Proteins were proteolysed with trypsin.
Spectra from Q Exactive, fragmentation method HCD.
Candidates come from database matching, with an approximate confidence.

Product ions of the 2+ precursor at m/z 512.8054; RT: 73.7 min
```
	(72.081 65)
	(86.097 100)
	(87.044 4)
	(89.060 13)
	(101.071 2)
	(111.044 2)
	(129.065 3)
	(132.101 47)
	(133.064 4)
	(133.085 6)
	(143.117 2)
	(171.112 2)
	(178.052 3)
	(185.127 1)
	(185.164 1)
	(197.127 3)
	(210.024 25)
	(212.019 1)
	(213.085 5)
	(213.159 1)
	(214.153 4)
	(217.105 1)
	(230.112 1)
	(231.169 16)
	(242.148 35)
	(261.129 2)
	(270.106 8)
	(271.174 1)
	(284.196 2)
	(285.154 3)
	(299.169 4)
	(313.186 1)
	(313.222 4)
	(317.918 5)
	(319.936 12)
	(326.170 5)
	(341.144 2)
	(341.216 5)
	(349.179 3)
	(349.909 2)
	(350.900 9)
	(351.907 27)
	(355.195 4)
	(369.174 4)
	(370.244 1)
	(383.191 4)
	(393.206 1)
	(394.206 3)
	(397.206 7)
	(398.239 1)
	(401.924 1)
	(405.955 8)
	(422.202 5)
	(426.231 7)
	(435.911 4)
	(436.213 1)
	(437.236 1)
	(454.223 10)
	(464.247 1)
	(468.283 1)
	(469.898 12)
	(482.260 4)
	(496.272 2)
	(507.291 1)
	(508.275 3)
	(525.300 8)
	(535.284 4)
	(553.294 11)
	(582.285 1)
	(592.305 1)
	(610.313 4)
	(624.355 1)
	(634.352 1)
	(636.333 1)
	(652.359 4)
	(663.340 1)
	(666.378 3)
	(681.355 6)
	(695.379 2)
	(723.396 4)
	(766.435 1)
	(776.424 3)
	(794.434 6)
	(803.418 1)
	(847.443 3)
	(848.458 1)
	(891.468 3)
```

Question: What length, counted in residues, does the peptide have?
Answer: Residue count: 11.

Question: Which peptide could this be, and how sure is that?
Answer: GAIVGPDLAVL
Chance of being right: 99%
Also possible: none

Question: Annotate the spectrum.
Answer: imm V 72.081, imm L/I 86.097, a_2 101.071, b_2 129.065, y_1 132.101, internal AV-CO 143.117, internal AV 171.112, internal AI 185.127, internal PD 213.085, y_2-H2O 213.159, a_3 214.153, y_2 231.169, b_3 242.148, internal GPD 270.106, y_3-H2O 284.196, a_4 313.222, internal PDL 326.170, b_4 341.216, internal VGPD 369.174, a_5 370.244, internal GPDL 383.191, internal PDLA 397.206, b_5 398.239, internal PDLAV 496.272, b_7-H2O 592.305, b_7 610.313, y_7-H2O 666.378, b_8 723.396, a_9 766.435, b_9-H2O 776.424, b_9 794.434

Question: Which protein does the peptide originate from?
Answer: Small ribosomal subunit protein eS6A (RPS6A, P0CX37), residues 99 to 109.